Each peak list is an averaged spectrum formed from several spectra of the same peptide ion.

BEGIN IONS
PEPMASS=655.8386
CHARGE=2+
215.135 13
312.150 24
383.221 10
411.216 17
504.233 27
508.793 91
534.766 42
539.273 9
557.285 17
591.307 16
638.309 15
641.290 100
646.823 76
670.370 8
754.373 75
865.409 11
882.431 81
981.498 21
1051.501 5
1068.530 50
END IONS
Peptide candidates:
* ELSVQIHEEAR	0.99
Molecular formula: C55H91N17O20
Monoisotopic mass: 1309.6626 Da
Explained intensity: 84%
Bond coverage: 7 of 10
Labelled peaks:
* 641.29 = y5
* 882.43 = y7
* 646.82 = parent-H2O^2
* 754.37 = y6
* 1068.53 = y9
* 534.77 = y9^2
* 504.23 = y4
* 312.15 = b3-H2O
* 981.50 = y8
* 557.29 = b5
* 411.22 = b4-H2O
* 591.31 = y10^2
* 215.14 = a2
* 865.41 = y7-NH3
* 539.27 = b5-H2O
* 670.37 = b6
* 1051.50 = y9-NH3

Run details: The sample comes from Zea mays. The method of fragmentation was CID.